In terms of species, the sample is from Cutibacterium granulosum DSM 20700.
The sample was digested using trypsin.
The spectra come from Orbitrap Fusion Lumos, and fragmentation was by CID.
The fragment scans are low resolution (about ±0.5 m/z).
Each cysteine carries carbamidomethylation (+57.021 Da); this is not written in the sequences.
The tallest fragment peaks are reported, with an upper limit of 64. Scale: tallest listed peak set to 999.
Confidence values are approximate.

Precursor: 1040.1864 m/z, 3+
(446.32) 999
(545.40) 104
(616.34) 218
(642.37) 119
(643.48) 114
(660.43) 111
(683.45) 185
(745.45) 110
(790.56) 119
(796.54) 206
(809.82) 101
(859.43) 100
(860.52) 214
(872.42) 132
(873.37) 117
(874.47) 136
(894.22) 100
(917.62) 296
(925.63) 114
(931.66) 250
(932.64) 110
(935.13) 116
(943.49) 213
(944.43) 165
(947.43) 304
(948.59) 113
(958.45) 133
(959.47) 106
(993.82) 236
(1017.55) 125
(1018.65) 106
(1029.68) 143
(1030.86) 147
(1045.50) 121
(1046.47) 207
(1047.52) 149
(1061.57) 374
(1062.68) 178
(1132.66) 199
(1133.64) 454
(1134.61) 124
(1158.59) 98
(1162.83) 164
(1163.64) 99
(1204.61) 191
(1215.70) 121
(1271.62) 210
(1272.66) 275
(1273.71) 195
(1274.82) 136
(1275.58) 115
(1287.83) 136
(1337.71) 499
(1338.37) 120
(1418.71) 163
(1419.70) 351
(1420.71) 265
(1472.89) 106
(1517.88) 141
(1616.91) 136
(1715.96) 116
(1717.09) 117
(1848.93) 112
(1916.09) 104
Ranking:
1. LDLVELLEDQGYEVVAQASDGEEAVSLAR (confidence 0.99)
Elemental formula: C134H216N34O51 | Share of listed intensity explained: 43% | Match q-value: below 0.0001 | Measured neutral mass: 3117.537 Da | Order not shown by the fragments: L1-L6, D9-G11, Y12-E13, S26-A28
Assignments: 446.32 is y4, 1133.64 is y11, 947.43 is y18²⁺, 931.66 is y9, 993.82 is b18²⁺, 616.34 is y6, 1046.47 is y10, 796.54 is b7, 1204.61 is y12, 683.45 is b6, 1047.52 is y10 iso1, 1517.88 is b13, 1287.83 is b24²⁺, 874.47 is y8, 1616.91 is b14, 1134.61 is y11 iso1, 1717.09 is b15 iso1, 1715.96 is b15, 925.63 is b8, 745.45 is y7, 932.64 is y9 iso1, 1472.89 is b28²⁺, 545.40 is y5, 894.22 is b16²⁺